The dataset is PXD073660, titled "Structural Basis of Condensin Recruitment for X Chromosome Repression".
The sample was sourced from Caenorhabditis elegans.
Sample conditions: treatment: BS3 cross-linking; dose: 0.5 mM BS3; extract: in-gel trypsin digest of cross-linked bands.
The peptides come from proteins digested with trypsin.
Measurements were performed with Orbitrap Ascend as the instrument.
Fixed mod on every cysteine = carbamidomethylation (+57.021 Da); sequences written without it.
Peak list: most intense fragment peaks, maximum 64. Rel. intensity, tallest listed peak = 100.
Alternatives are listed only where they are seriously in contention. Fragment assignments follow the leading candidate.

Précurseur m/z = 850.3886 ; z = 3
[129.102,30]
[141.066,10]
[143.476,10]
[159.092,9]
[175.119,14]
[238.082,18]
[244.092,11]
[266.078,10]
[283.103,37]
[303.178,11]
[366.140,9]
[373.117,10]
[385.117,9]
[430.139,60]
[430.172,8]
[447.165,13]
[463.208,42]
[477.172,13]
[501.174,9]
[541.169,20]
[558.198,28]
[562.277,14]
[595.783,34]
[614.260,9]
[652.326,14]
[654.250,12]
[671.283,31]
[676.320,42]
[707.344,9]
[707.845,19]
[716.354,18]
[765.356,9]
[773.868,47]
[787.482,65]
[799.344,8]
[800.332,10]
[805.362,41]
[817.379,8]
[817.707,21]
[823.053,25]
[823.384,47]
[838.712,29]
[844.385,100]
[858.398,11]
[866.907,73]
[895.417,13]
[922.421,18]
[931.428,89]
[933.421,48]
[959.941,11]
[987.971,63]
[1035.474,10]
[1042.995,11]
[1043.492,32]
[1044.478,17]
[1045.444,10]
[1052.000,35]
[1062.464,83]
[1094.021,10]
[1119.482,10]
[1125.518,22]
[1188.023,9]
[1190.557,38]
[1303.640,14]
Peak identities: none
Hits: no reliable match
Precursor neutral mass: 2548.144 Da